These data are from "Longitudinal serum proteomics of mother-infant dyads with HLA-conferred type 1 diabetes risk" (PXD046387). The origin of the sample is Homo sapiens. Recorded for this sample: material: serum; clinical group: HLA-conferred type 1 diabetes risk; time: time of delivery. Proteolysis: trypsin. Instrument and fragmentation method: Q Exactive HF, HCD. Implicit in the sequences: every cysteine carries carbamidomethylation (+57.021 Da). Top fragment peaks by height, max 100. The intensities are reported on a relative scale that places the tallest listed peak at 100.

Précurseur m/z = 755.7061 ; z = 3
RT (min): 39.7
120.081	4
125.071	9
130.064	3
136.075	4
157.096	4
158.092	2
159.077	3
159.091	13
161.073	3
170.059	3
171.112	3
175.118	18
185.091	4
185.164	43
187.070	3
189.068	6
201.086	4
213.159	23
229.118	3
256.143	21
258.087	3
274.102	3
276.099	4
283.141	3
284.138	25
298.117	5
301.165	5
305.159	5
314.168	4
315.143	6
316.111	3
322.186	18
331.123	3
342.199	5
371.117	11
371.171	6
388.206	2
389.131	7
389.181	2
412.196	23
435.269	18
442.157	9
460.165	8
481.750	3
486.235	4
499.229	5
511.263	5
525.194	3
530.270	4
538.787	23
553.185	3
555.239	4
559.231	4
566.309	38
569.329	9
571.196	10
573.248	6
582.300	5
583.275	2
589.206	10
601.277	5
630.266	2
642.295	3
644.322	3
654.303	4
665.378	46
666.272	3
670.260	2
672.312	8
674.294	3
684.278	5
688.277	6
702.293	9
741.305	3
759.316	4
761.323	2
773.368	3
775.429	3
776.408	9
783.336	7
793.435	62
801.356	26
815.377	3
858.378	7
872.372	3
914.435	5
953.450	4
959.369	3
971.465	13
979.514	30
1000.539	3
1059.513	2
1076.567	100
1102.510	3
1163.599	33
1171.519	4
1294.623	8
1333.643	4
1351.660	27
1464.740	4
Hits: {"IVEGSDAEIGMSPWQVMLFR": "high"}
Modifications: none | Molecular formula: C101H157N25O30S2 | Bond coverage: 16 of 19 | Source protein: Prothrombin (F2, P00734) | Organism: Homo sapiens | Measured neutral mass: 2264.096 Da | Order not shown by the fragments: I1-V2, G4-D6
Peak identities:
- 175.118: y1
- 322.186: y2
- 435.269: y3
- 566.309: y4
- 665.378: y5
- 793.435: y6
- 979.514: y7
- 1076.567: y8
- 538.787: y8²⁺
- 1163.599: y9
- 582.300: y9²⁺
- 1351.660: y11
- 1464.740: y12
- 213.159: b2
- 342.199: b3
- 601.277: b6
- 672.312: b7
- 801.356: b8
- 914.435: b9
- 971.465: b10
- 1102.510: b11
- 158.092: y1-NH3
- 305.159: y2-NH3
- 776.408: y6-NH3
- 481.750: y7-NH3²⁺
- 530.270: y8-NH3²⁺
- 1333.643: y11-H2O
- 583.275: b6-H2O
- 654.303: b7-H2O
- 953.450: b10-H2O
- 1171.519: b12-H2O
- 185.164: a2
- 644.322: a7
- 773.368: a8
- 157.096: internal SP-CO
- 159.077: internal EG-CO
- 161.073: internal GM-CO
- 171.112: internal IG
- 185.091: internal SP
- 187.070: internal EG
- 189.068: internal GM
- 201.086: internal AE
- 229.118: internal VE
- 256.143: internal PW-CO
- 258.087: internal GMS-H2O
- 274.102: internal EGS
- 276.099: internal GMS
- 284.138: internal PW
- 314.168: internal AEI
- 315.143: internal WQ
- 316.111: internal DAE
- 331.123: internal GSDA
- 371.171: internal SPW
- 389.131: internal EGSD
- 389.181: internal IGMS
- 412.196: internal PWQ
- 499.229: internal SPWQ
- 511.263: internal PWQV
- 120.081: immonium F
- 159.091: immonium W